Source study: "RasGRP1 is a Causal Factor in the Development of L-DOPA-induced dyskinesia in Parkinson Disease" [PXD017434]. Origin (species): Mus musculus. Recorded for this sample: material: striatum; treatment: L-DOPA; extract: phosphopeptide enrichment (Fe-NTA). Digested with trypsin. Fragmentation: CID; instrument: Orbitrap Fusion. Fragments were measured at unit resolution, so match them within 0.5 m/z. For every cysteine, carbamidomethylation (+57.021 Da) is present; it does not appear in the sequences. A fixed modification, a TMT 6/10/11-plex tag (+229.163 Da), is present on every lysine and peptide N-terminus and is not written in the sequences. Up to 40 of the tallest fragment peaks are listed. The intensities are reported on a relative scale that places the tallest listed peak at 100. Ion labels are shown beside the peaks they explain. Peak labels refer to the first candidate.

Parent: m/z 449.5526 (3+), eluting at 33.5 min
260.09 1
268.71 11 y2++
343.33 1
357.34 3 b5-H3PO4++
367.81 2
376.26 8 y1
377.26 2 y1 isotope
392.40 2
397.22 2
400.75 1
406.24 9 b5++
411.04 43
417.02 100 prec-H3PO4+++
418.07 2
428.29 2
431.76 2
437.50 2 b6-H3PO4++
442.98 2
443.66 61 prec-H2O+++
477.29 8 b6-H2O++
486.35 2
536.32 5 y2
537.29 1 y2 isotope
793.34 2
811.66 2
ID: SES[Phospho]PTCK, probability 55%; or S[Phospho]ESPTCK, probability 45%
Localization is not certain.
From protein: FXYD domain-containing ion transport regulator 7 (Fxyd7, P59648) | Residues: 58-64 | Organism: Mus musculus | Neutral mass: 1345.636 Da